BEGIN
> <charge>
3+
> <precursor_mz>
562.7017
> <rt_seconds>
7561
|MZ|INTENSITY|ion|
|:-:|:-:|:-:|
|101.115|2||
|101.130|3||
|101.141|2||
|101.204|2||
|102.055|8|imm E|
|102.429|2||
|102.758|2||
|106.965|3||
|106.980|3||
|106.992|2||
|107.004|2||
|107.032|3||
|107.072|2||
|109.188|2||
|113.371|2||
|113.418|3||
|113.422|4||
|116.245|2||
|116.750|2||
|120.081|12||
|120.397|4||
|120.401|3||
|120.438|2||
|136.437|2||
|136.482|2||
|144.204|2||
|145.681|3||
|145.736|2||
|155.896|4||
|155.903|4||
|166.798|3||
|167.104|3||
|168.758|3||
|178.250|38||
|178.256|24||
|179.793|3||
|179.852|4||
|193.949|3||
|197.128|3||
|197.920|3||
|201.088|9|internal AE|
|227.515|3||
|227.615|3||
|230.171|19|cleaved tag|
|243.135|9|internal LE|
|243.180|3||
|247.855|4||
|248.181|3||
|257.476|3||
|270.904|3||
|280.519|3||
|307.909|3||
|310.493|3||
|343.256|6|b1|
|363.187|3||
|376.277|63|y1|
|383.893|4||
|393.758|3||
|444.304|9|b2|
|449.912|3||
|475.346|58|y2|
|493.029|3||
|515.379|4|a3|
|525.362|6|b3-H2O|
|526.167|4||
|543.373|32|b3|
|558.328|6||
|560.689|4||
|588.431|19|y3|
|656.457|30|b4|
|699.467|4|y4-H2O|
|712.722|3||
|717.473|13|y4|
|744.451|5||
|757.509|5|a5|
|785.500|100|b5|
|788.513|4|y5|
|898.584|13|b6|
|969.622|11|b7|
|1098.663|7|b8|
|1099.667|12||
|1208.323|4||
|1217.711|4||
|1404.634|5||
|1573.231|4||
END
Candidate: [TMT6plex]-LTVLELAELVK[TMT6plex]
Est. probability: 99%
Precursor mass error: +5.2 ppm | Intensity explained: 61% | Bonds covered: 10 of 10 | Protein match: Large ribosomal subunit protein bL12 (rplL, B8G1V3) | Position in protein: 14-24 | Observed mass: 1685.083 Da | Specificity: one end was not made by the enzyme

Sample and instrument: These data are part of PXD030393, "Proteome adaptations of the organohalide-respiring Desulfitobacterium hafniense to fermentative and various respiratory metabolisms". The sample material stems from Desulfitobacterium hafniense DCB-2. Recorded for this sample: strain: DCB-2; material: cells; extract: OFF-Gel peptide fraction; fraction: 02. Proteolysis: trypsin. Instrument: Orbitrap Fusion Lumos, HCD.